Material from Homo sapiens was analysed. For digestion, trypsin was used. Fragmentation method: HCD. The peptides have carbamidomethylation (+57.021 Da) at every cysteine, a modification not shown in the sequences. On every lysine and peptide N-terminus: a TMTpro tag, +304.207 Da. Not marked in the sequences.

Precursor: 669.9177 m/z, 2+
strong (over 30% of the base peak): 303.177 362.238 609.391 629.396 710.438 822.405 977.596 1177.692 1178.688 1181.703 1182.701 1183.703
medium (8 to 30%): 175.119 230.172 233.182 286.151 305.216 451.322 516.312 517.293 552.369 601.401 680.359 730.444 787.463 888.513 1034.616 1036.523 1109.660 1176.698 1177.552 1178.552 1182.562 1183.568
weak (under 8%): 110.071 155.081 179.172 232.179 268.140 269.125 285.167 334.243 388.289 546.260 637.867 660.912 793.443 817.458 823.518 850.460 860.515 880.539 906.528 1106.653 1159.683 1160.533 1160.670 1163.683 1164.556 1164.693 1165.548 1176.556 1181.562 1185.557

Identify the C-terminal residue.
Residue: lysine (K).

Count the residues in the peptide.
8 residues.

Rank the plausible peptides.
GPGITGTK (confidence 99%)

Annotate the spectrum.
451.322 → y1
552.369 → y2
609.391 → y3
710.438 → y4
823.518 → y5
880.539 → y6
977.596 → y7
362.238 → b1
516.312 → b3
629.396 → b4
730.444 → b5
787.463 → b6
888.513 → b7
334.243 → a1
601.401 → a4
860.515 → a7
660.912 → prec-H2O(2+)
305.216 → tag ion

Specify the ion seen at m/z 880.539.
The ion at m/z 880.539 is y6, corresponding to the last 6 residues (GITGTK), charge 1+.

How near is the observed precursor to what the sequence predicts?
The theoretical m/z is 669.9155, which gives an error of +3.3 ppm.